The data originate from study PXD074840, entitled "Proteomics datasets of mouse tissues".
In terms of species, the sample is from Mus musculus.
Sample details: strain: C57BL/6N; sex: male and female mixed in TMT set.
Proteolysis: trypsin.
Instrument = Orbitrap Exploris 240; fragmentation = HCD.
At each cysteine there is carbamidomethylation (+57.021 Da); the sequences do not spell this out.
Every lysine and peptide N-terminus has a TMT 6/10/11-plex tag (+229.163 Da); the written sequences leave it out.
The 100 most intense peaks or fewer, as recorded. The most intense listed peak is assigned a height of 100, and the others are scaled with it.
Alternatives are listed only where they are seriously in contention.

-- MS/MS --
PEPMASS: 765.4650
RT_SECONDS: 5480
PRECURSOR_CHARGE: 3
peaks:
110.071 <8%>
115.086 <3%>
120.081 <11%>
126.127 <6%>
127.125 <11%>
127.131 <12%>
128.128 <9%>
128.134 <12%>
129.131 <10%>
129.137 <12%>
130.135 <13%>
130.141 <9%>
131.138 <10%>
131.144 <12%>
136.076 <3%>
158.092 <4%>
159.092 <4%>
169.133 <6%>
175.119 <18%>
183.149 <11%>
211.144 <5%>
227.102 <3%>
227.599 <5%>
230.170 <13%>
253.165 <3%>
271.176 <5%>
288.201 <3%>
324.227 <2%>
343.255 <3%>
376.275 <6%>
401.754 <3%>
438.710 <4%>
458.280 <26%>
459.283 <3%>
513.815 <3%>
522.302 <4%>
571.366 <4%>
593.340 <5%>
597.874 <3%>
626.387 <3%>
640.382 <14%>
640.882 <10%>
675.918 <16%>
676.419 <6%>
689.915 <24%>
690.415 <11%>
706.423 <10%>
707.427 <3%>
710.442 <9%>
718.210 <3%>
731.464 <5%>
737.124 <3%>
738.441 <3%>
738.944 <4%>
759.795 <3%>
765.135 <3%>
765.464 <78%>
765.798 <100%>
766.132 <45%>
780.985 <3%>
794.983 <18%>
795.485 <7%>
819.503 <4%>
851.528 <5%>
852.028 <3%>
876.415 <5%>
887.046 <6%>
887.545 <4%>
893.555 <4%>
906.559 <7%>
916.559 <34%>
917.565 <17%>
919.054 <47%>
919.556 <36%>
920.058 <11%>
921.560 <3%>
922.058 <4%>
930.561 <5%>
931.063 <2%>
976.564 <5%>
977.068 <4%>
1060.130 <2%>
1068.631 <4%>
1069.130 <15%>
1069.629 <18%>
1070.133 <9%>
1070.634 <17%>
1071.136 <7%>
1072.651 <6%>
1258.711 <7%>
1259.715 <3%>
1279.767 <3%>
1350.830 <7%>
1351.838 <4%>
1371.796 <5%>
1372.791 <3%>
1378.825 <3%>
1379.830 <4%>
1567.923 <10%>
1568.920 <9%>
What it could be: {"IDLRPVLGEGVPILASFLR": "high, 99%"}
Mods: only the fixed ones
Formula: C104[13C]4H181N26[15N]O27
Precursor error: +0.3 ppm
Source protein: Cullin-associated NEDD8-dissociated protein 1 (Cand1, Q6ZQ38)
Location: 642-660
Neutral mass: 2293.373 Da
Residues the ladder does not order: P5-V6, G8-E9
Fragment annotation:
120.081  Imm-F
126.127  tag reporter
127.125  tag reporter
127.131  tag reporter
128.128  tag reporter
128.134  tag reporter
129.131  tag reporter
129.137  tag reporter
130.135  tag reporter
130.141  tag reporter
131.138  tag reporter
131.144  tag reporter
158.092  y(1)-17
175.119  y(1)
183.149  int. PI-28
211.144  int. PI
230.170  whole tag
271.176  y(2)-17
288.201  y(2)
324.227  int. PIL
343.255  b(1)
458.280  b(2)
459.283  b(2) 13C
522.302  y(4)
571.366  b(3)
593.340  y(5)
640.382  b(10)^2+
640.882  b(10)^2+ 13C
689.915  b(11)^2+
690.415  b(11)^2+ 13C
706.423  y(6)
707.427  y(6) 13C
710.442  b(4)-17
738.441  b(12)^2+
738.944  b(12)^2+ 13C
759.795  parent-17^3+
765.464  parent^3+
765.798  parent^3+ 13C
766.132  parent^3+ 13C2
794.983  b(13)^2+
795.485  b(13)^2+ 13C
819.503  y(7)
851.528  b(14)^2+
852.028  b(14)^2+ 13C
887.046  b(15)^2+
887.545  b(15)^2+ 13C
906.559  b(6)-17
916.559  y(8)
917.565  y(8) 13C
919.054  y(17)^2+
919.556  y(17)^2+ 13C
920.058  y(17)^2+ 13C2
921.560  b(16)-18^2+
922.058  b(16)-18^2+ 13C
930.561  b(16)^2+
931.063  b(16)^2+ 13C
976.564  y(18)^2+
977.068  y(18)^2+ 13C
1072.651  y(10)
1258.711  y(12)
1259.715  y(12) 13C
1279.767  b(10)
1350.830  a(11)
1351.838  a(11) 13C
1371.796  y(13)
1372.791  y(13) 13C
1378.825  b(11)
1379.830  b(11) 13C
1567.923  y(15)
1568.920  y(15) 13C